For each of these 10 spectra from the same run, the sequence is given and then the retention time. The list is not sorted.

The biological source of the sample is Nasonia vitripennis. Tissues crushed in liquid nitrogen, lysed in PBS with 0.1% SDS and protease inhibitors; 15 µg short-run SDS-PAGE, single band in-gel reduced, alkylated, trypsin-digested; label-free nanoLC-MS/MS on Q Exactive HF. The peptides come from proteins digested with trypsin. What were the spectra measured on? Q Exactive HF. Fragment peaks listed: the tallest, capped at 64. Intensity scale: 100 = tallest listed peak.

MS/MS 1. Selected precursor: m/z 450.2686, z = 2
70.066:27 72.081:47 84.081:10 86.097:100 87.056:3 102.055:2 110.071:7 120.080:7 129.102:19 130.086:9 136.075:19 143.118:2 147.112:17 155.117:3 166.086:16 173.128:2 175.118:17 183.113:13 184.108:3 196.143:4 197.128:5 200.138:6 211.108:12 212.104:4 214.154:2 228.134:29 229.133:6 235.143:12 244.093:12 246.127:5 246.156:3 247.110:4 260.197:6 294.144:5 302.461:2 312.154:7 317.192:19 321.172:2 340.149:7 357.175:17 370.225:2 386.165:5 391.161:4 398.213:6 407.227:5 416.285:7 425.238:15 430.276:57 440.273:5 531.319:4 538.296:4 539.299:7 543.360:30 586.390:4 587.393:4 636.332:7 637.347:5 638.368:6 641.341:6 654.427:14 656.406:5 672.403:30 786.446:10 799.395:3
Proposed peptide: LNEIIAAR [very strong]
Labelled peaks:
175.118  y1
246.156  y2
317.192  y3
430.276  y4
543.360  y5
672.403  y6
786.446  y7
228.134  b2
357.175  b3
211.108  b2-NH3
340.149  b3-NH3
200.138  a2
244.093  internal-NE
86.097  L/I immonium
87.056  N immonium
102.055  E immonium
Eluted at 36.2 min

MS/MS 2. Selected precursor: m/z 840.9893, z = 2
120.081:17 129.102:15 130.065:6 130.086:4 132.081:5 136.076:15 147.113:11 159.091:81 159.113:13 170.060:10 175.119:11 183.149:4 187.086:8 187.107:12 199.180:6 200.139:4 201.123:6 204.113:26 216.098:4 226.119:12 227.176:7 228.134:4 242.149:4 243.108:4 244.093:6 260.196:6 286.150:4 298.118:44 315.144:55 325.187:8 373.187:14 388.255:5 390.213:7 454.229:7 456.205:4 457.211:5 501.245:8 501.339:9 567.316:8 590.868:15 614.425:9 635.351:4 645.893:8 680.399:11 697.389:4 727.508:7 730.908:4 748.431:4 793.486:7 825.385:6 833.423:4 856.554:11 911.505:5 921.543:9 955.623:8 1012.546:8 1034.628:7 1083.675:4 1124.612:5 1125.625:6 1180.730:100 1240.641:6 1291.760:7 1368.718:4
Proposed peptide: SVWQPQVEILLQLK [very strong]
Labelled peaks:
147.113  y1
260.196  y2
388.255  y3
501.339  y4
614.425  y5
727.508  y6
856.554  y7
955.623  y8
1083.675  y9
1180.730  y10
590.868  y10²⁺
187.107  b2
373.187  b3
501.245  b4
129.102  y1-H2O
130.086  y1-NH3
1291.760  y11-NH3
645.893  y11-H2O²⁺
159.113  a2
199.180  internal-IL-CO
200.139  internal-QV-CO
226.119  internal-QP
227.176  internal-IL
228.134  internal-QV
242.149  internal-LQ
315.144  internal-WQ
325.187  internal-PQV
454.229  internal-PQVE
567.316  internal-PQVEI
680.399  internal-PQVEIL
159.091  W immonium
Eluted at 85.3 min

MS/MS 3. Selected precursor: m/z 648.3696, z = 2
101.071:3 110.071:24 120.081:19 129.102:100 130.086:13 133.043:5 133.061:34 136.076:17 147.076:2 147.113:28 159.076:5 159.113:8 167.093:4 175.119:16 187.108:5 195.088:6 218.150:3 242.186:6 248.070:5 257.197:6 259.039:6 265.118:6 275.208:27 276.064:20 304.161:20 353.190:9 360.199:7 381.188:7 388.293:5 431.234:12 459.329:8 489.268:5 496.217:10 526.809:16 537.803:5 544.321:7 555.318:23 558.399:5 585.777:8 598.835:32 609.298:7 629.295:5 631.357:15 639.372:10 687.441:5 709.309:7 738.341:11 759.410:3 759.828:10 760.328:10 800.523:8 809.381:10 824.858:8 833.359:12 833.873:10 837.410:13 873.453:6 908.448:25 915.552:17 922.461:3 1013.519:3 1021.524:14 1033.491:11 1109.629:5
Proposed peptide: VSGHDIEVAIKK [very strong]
Labelled peaks:
147.113  y1
275.208  y2
388.293  y3
459.329  y4
558.399  y5
687.441  y6
800.523  y7
915.552  y8
526.809  y9²⁺
1109.629  y10
555.318  y10²⁺
598.835  y11²⁺
187.108  b2
381.188  b4
496.217  b5
609.298  b6
738.341  b7
837.410  b8
908.448  b9
1021.524  b10
129.102  y1-H2O
130.086  y1-NH3
257.197  y2-H2O
159.113  a2
353.190  a4
167.093  internal-GH-CO
195.088  internal-GH
242.186  internal-IK
110.071  H immonium
Probable co-eluting peptide: DC(cam)FTC(cam)SHC(cam)NQSLAGQR, charge 3, m/z 647.60; its peaks: y1 175.119, b2 276.064, y3 360.199, y4 431.234, y5 544.321, y7 759.410, y8 873.453, y9 1033.491
Eluted at 28.3 min

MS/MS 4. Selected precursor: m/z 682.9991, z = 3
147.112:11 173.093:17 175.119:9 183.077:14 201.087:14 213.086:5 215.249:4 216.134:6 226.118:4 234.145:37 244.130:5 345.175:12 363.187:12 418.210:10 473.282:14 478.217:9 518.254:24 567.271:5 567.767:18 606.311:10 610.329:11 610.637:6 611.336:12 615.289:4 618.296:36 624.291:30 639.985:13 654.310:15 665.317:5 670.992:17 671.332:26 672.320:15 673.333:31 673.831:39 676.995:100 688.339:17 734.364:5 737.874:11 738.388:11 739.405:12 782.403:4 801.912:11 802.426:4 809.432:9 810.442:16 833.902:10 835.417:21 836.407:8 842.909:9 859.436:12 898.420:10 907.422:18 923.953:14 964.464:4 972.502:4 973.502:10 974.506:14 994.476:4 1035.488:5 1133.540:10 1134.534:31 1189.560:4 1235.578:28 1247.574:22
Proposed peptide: EAEDKVKPDAETQKDESK [very strong]
Labelled peaks:
147.112  y1
234.145  y2
363.187  y3
478.217  y4
606.311  y5
734.364  y6
835.417  y7
418.210  y7²⁺
964.464  y8
1035.488  y9
518.254  y9²⁺
1247.574  y11
624.291  y11²⁺
688.339  y12²⁺
737.874  y13²⁺
801.912  y14²⁺
859.436  y15²⁺
923.953  y16²⁺
639.985  y17³⁺
201.087  b2
672.320  b6
842.909  b15²⁺
907.422  b16²⁺
216.134  y2-H2O
345.175  y3-H2O
615.289  y11-H2O²⁺
183.077  b2-H2O
654.310  b6-H2O
782.403  b7-H2O
994.476  b9-H2O
833.902  b15-H2O²⁺
898.420  b16-H2O²⁺
173.093  a2
676.995  prec-H2O³⁺
213.086  internal-PD
244.130  internal-DK
Eluted at 9.4 min

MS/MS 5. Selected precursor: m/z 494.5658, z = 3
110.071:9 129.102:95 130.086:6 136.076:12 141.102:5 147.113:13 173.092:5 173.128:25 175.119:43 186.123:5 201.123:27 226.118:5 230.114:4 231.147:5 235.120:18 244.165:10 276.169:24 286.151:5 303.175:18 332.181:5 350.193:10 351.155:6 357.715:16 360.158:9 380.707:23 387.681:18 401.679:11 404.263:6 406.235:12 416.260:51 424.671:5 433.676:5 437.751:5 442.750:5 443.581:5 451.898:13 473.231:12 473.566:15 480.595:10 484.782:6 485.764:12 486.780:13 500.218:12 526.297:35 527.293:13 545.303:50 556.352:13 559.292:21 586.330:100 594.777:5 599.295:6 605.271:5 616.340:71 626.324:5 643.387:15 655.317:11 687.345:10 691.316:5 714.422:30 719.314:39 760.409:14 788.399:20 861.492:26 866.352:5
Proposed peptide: TM(ox)RAEGGM(ox)AEIQR [very strong]
Labelled peaks:
175.119  y1
303.175  y2
416.260  y3
545.303  y4
616.340  y5
605.271  b5
719.314  b7
360.158  b7²⁺
866.352  b8
433.676  b8²⁺
286.151  y2-NH3
527.293  y4-H2O
655.317  b7-CH4SO
351.155  b7-H2O²⁺
424.671  b8-H2O²⁺
691.316  a7
473.231  prec-CH4SO³⁺
473.566  prec-CH4SO³⁺ iso1
Eluted at 12.6 min

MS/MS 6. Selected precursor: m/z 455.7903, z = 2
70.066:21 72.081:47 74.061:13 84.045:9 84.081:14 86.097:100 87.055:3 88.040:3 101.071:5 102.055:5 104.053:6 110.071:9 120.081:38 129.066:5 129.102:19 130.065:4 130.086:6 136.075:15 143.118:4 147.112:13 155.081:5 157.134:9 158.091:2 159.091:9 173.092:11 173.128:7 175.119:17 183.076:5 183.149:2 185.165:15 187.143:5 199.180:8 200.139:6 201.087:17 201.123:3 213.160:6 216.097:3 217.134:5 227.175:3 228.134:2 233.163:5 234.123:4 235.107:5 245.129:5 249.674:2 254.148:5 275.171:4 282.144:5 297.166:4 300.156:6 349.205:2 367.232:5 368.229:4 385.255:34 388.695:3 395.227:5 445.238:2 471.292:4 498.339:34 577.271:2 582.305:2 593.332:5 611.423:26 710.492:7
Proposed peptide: EAVILPLR [very strong]
Labelled peaks:
175.119  y1
385.255  y3
498.339  y4
249.674  y4²⁺
611.423  y5
710.492  y6
201.087  b2
300.156  b3
158.091  y1-NH3
368.229  y3-NH3
183.076  b2-H2O
282.144  b3-H2O
395.227  b4-H2O
102.055  a1
173.092  a2
185.165  internal-VI-CO
199.180  internal-IL-CO
213.160  internal-VI
227.175  internal-IL
70.066  P immonium
72.081  V immonium
84.045  E-H2O immonium
86.097  L/I immonium
Eluted at 59.4 min

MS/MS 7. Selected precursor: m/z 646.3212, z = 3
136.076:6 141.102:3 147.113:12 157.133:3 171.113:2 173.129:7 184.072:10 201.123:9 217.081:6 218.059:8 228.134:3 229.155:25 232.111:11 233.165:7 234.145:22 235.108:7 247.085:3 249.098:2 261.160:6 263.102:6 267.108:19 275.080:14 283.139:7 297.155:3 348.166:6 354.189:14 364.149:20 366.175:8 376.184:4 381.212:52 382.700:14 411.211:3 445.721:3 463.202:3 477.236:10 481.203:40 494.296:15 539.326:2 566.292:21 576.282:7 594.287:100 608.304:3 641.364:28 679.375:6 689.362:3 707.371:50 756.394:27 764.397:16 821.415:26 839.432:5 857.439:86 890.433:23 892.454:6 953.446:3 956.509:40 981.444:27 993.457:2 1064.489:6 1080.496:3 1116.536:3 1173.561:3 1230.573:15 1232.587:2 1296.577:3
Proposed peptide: HEVDILGGC(cam)VTDFIFSK [very strong]
Labelled peaks:
147.113  y1
234.145  y2
381.212  y3
494.296  y4
641.364  y5
756.394  y6
857.439  y7
956.509  y8
1116.536  y9
1173.561  y10
1230.573  y11
267.108  b2
366.175  b3
481.203  b4
594.287  b5
707.371  b6
354.189  b6²⁺
764.397  b7
382.700  b7²⁺
821.415  b8
411.211  b8²⁺
981.444  b9
1296.577  b12
839.432  y7-H2O
249.098  b2-H2O
348.166  b3-H2O
576.282  b5-H2O
689.362  b6-H2O
566.292  a5
679.375  a6
953.446  a9
171.113  internal-LG
173.129  internal-VT-CO
201.123  internal-VT
217.081  internal-TD
218.059  internal-GC(cam)
228.134  internal-LGG
233.165  internal-FI-CO
235.108  internal-FS
261.160  internal-FI
263.102  internal-DF
275.080  internal-GGC(cam)
364.149  internal-TDF
376.184  internal-DFI
477.236  internal-TDFI
Eluted at 83.1 min

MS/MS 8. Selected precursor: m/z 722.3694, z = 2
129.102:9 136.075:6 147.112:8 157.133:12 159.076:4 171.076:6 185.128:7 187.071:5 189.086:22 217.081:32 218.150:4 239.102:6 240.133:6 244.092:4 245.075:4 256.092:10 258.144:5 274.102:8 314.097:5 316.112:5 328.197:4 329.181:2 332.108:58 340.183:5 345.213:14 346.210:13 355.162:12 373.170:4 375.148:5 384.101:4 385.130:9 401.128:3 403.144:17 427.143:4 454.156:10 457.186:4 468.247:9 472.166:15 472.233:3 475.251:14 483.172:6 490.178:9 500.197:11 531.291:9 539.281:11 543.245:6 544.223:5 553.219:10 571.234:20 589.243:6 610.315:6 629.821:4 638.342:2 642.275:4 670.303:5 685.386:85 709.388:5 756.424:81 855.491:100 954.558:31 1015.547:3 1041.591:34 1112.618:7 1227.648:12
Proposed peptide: SEDASVVAPIEQAK [very strong]
Labelled peaks:
147.112  y1
218.150  y2
346.210  y3
475.251  y4
685.386  y6
756.424  y7
855.491  y8
954.558  y9
1041.591  y10
1112.618  y11
1227.648  y12
217.081  b2
332.108  b3
403.144  b4
490.178  b5
589.243  b6
129.102  y1-H2O
328.197  y3-H2O
329.181  y3-NH3
314.097  b3-H2O
385.130  b4-H2O
472.166  b5-H2O
571.234  b6-H2O
670.303  b7-H2O
189.086  a2
375.148  a4
159.076  internal-AS
187.071  internal-DA
240.133  internal-ASV-H2O
245.075  internal-ED
256.092  internal-DAS-H2O
258.144  internal-ASV
274.102  internal-DAS
316.112  internal-EDA
340.183  internal-PIE
373.170  internal-DASV
468.247  internal-PIEQ
539.281  internal-PIEQA
Eluted at 44.5 min

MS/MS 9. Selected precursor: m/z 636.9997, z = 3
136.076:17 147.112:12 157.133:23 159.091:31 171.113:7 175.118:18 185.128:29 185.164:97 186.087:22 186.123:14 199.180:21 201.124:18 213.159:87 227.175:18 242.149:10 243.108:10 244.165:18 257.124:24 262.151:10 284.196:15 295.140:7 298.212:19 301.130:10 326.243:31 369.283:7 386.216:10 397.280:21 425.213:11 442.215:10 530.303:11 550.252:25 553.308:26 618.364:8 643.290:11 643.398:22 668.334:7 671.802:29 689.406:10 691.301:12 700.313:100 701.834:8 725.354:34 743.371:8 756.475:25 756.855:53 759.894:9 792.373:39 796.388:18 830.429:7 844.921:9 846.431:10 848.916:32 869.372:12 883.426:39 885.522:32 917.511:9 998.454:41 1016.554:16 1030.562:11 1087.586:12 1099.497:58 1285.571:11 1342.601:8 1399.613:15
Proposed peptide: VLLALGGWTDSAGDKYSR [very strong]
Labelled peaks:
175.118  y1
262.151  y2
425.213  y3
553.308  y4
668.334  y5
725.354  y6
796.388  y7
883.426  y8
442.215  y8²⁺
998.454  y9
1099.497  y10
550.252  y10²⁺
1285.571  y11
643.290  y11²⁺
1342.601  y12
671.802  y12²⁺
1399.613  y13
700.313  y13²⁺
756.855  y14²⁺
792.373  y15²⁺
848.916  y16²⁺
213.159  b2
326.243  b3
397.280  b4
185.164  a2
369.283  a4
157.133  internal-LA-CO
171.113  internal-LG
185.128  internal-LA
199.180  internal-LL-CO
227.175  internal-LL
242.149  internal-ALG
298.212  internal-LLA
301.130  internal-GGW
136.076  Y immonium
159.091  W immonium
Probable co-eluting peptide: ANAMEIIQNIR, charge 2, m/z 636.84; its peaks: b2 186.087, b3 257.124, y4 530.303, b7 743.371, y6 756.475, y8 1016.554, y9 1087.586
Eluted at 69.8 min

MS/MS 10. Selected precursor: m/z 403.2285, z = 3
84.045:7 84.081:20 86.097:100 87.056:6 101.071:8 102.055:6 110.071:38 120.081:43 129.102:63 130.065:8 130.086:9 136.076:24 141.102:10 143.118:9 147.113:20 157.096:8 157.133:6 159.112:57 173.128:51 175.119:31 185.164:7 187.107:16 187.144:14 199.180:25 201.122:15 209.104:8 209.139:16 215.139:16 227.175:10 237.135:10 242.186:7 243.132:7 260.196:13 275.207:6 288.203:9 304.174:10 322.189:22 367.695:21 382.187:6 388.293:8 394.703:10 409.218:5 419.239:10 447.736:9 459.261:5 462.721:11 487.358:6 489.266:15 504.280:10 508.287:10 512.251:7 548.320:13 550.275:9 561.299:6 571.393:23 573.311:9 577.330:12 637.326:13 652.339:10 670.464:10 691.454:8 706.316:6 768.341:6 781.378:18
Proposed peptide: TVLIEYKGER [very strong]
Labelled peaks:
175.119  y1
652.339  y5
781.378  y6
447.736  y7²⁺
504.280  y8²⁺
201.122  b2
382.187  y6-H2O²⁺
173.128  a2
84.045  E-H2O immonium
84.081  K-NH3 immonium
86.097  L/I immonium
102.055  E immonium
136.076  Y immonium
Probable co-eluting peptide: HALPPGFVLKK, charge 3, m/z 402.92; its peaks: y1 147.113, b2 209.104, y2 275.207, b3 322.189, y3 388.293, b4 419.239, y4 487.358, b6 573.311
Eluted at 32.9 min